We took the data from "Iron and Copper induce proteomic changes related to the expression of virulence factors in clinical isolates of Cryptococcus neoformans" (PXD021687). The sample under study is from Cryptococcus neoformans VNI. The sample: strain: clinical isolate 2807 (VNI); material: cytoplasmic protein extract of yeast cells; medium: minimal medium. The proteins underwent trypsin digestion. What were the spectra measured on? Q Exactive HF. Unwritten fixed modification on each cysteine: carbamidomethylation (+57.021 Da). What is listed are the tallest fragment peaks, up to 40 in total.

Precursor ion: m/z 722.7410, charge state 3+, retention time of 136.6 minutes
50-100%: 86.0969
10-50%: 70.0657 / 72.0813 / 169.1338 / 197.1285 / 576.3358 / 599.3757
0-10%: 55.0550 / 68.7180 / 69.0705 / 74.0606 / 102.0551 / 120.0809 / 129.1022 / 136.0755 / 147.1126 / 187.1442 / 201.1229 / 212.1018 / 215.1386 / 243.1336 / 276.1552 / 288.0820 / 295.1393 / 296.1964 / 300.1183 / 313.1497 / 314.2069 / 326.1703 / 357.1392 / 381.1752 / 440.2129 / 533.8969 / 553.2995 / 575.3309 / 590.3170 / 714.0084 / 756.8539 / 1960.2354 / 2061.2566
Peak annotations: 70.07 imm(P), 72.08 imm(V), 74.06 y1^2, 86.10 imm(L/I), 102.06 imm(E), 120.08 imm(F), 129.10 y1-H2O, 147.11 y1, 187.14 a2, 197.13 b2-H2O, 201.12 internal TV, 212.10 internal PN, 215.14 b2, 243.13 internal LE, 276.16 y2, 295.14 internal PNT-H2O, 296.20 b3-H2O, 313.15 internal PNT, 314.21 b3, 326.17 internal PVE, 440.21 internal PVEN, 553.30 internal PVENI, 576.34 y10^2, 590.32 b5, 599.38 y5
Suggested sequence: LTVEFPNTIPVENIPLLEK
Estimated probability: 0.90
Mass error: +1.3 ppm; Share of listed intensity explained: 82%; Bond coverage: 7 of 18; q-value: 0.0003; From protein: Chaperone regulator (CNAG_03944, J9VLJ8); Species: Cryptococcus neoformans; Observed mass: 2165.201 Da